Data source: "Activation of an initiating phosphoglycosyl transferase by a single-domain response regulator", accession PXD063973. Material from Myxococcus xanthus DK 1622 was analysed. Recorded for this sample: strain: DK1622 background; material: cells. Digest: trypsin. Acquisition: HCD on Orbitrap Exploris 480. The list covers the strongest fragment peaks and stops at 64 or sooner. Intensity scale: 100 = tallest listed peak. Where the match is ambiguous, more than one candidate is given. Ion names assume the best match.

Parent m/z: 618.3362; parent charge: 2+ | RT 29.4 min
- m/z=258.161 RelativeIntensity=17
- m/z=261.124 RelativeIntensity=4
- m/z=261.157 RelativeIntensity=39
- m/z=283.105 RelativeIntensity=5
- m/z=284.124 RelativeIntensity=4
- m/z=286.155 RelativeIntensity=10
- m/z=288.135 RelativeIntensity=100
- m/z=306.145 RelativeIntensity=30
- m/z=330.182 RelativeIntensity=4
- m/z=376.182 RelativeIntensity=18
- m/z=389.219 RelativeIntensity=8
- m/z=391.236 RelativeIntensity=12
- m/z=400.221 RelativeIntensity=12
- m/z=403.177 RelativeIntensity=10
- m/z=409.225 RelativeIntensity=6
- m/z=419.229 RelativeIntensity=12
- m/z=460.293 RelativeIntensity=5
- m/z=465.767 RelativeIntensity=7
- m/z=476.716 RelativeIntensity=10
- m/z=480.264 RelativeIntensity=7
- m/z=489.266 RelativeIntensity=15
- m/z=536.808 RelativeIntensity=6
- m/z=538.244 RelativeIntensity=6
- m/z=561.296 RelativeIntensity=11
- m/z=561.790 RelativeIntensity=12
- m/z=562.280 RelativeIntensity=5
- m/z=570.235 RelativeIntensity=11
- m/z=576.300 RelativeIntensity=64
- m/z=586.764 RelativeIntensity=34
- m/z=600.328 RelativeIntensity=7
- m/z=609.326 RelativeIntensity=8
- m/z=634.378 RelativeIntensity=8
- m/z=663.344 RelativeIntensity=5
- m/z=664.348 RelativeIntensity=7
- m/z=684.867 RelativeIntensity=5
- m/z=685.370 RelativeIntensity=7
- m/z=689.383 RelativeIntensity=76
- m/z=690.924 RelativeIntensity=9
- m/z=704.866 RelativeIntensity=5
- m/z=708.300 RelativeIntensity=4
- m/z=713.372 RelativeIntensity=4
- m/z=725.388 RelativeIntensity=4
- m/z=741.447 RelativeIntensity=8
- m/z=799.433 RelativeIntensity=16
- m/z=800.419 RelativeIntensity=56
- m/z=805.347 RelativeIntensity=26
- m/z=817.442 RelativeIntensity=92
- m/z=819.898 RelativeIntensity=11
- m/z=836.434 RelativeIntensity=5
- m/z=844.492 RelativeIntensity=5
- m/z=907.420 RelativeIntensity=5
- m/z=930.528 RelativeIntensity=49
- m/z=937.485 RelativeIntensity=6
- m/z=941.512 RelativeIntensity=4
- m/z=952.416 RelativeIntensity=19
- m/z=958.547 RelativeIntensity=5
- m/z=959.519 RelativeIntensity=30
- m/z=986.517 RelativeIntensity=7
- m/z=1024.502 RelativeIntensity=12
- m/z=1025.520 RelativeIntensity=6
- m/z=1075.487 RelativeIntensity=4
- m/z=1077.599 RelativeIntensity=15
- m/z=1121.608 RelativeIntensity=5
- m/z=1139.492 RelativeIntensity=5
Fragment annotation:
y3: 261.157
b3-H2O: 288.135
b3: 306.145
y4: 376.182
internal FIQ: 389.219
a4: 391.236
y8-H2O++: 400.221
y8++: 409.225
b4: 419.229
y9++: 465.767
y5: 489.266
y6: 576.300
precursor-H2O++: 609.326
y7: 689.383
y8-H2O: 799.433
y8-NH3: 800.419
y8: 817.442
y9: 930.528
y10: 1077.599
First choice: ASFIQLSLDGGK
Confidence: 99%
PTMs: none; Monoisotopic mass: 1234.6558 Da; Error: +1.7 ppm; Intensity explained: 62%; Backbone bonds with an ion: 8 of 11; Protein's organism: Myxococcus xanthus; Neutral mass: 1234.658 Da; Order not fixed by the main ion series: A1-S2, G10-K12